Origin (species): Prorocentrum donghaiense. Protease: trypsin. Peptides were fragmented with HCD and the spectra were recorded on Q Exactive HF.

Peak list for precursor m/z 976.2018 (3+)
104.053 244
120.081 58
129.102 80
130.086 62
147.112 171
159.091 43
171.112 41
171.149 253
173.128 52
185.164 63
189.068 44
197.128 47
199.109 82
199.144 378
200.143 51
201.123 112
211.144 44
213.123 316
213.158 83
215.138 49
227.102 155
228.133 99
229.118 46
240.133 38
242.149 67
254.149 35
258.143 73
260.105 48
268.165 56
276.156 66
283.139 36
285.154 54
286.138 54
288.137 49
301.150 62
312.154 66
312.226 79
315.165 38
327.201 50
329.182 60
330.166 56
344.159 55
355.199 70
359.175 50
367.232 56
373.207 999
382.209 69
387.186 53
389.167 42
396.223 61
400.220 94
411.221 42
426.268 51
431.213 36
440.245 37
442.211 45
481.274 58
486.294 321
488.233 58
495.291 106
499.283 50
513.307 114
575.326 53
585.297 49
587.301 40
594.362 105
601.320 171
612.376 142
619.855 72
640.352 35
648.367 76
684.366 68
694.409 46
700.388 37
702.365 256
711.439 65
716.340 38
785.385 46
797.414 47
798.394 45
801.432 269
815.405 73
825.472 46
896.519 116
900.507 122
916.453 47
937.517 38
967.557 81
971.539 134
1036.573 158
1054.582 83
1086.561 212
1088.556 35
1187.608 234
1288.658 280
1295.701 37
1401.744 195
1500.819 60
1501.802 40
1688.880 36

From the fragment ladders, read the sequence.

The precursor, m/z 976.2018 with charge state 3+, has neutral mass 2925.584 Da.

y-ion ladder, read starting at the C-terminus, from H2O plus a proton (19.018):
y1 147.112: +128.094 = K
y2 276.156: +129.044 = E
y3 373.207: +97.051 = P
y4 486.294: +113.087 = L/I
y5 601.320: +115.026 = D
y6 702.365: +101.045 = T
y7 801.432: +99.067 = V
y8 900.507: +99.075 = V
y9 971.539: +71.032 = A
y10 1086.561: +115.022 = D
y11 1187.608: +101.047 = T
y12 1288.658: +101.050 = T
y13 1401.744: +113.086 = L/I
y14 1500.819: +99.075 = V
y16 1688.880: +188.061 = a gap, perhaps G + M, or S + T
What is left from the last y ion to MH+: 1237.71 = a gap that this step does not resolve

b ladder, starting at 1.007 for a proton, read from the N-terminus:
b2 199.144: +198.137 = maybe V + V
b3 312.226: +113.082 = L/I
b4 426.268: +114.042 = N
b5 513.307: +87.039 = S
b6 612.376: +99.069 = V
b7 711.439: +99.063 = V
b8 825.472: +114.033 = N
b9 896.519: +71.047 = A
b10 967.557: +71.038 = A
b11 1054.582: +87.025 = S

Given the precursor mass, the b ion at 1054.582 and the y ion at 1688.880 break bonds that are 184.14 apart: a gap, perhaps A + L/I

These singly charged ions give only part of the sequence: [198.137]LNSVVNAAS[184.14][188.061]VLTTDAVVTDLPEK. Read L as L or I.

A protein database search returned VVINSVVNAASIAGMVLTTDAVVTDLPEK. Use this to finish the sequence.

198.137 Da is VV, whose residues add up to 198.137.
184.14 Da is IA, whose residues add up to 184.121.
188.061 Da is GM, whose residues add up to 188.062.
Its calculated mass is 2925.573 Da, and the precursor gives 2925.584.

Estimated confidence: confident, 99%
Peak annotations: imm(M) (104.053) | y1-H2O (129.102) | y1-NH3 (130.086) | y1 (147.112) | int(AV) (171.112) | a2 (171.149) | int(SI-CO) (173.128) | int(VI-CO) (185.164) | int(GM) (189.068) | int(LT-H2O) (197.128) | int(PE-CO) (199.109) | b2 (199.144) | int(SI) (201.123) | int(LP) (211.144) | int(VI) (213.158) | int(LT) (215.138) | int(PE) (227.102) | int(IN) (228.133) | int(DL) (229.118) | int(IAG) (242.149) | y2-H2O (258.143) | int(AGM) (260.105) | y2 (276.156) | int(NSV-H2O) (283.139) | int(VNA) (285.154) | int(DAV) (286.138) | int(GMV) (288.137) | int(NSV) (301.150) | int(TDL-H2O) (312.154) | b3 (312.226) | int(INS) (315.165) | int(VIN) (327.201) | int(SIAG) (329.182) | int(TDL) (330.166) | y3-H2O (355.199) | int(AGMV) (359.175) | y3 (373.207) | int(TDAV) (387.186) | int(TTDA) (389.167) | int(NSVV) (400.220) | b4 (426.268) | int(LTTD) (431.213) | y4 (486.294) | b5-H2O (495.291) | b5 (513.307) | y11-H2O++ (585.297) | b6-H2O (594.362) | y5 (601.320) | b6 (612.376) | y6-H2O (684.366) | b7-NH3 (694.409) | y6 (702.365) | b7 (711.439) | y7 (801.432) | b8 (825.472) | b9 (896.519) | y8 (900.507) | b10 (967.557) | y9 (971.539) | b11-H2O (1036.573) | b11 (1054.582) | y10 (1086.561) | y11 (1187.608) | y12 (1288.658) | y13 (1401.744) | y14 (1500.819) | y16 (1688.880)